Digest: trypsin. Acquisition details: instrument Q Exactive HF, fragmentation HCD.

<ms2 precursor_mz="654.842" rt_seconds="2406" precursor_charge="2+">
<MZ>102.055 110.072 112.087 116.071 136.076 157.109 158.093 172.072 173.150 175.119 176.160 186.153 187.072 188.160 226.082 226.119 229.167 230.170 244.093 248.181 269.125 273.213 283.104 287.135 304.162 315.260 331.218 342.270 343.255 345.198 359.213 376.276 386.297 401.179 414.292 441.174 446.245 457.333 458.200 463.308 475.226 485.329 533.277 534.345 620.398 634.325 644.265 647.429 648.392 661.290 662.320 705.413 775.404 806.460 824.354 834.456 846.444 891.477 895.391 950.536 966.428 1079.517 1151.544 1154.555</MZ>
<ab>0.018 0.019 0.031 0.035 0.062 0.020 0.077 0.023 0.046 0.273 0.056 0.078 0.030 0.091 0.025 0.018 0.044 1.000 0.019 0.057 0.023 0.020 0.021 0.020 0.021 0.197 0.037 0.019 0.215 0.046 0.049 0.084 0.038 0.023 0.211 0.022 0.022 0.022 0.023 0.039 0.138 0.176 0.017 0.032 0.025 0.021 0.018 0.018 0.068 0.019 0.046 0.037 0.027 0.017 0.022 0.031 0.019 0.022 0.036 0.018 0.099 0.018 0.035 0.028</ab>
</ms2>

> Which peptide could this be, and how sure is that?
[+229.1629]-IAAYGEGNER [confident]

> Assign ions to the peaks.
102.055 [immonium E]; 112.087 [immonium R-NH3]; 136.076 [immonium Y]; 157.109 [y1-H2O]; 158.093 [y1-NH3]; 172.072 [int GN]; 175.119 [y1]; 187.072 [int GE]; 226.082 [int NE-H2O]; 230.170 [cleaved tag]; 244.093 [int NE]; 287.135 [y2-NH3]; 304.162 [y2]; 315.260 [a1]; 343.255 [b1]; 386.297 [a2]; 401.179 [y3-NH3]; 414.292 [b2]; 457.333 [a3]; 458.200 [y4-NH3]; 475.226 [y4]; 485.329 [b3]; 620.398 [a4]; 644.265 [y6-NH3]; 648.392 [b4]; 661.290 [y6]; 705.413 [b5]; 806.460 [a6]; 824.354 [y7]; 834.456 [b6]; 891.477 [b7]; 895.391 [y8]; 966.428 [y9]

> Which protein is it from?
Glutamine synthetase (GLN4, R1DWQ0), residues 324 to 333; the same sequence is also encoded elsewhere (other genes: 1).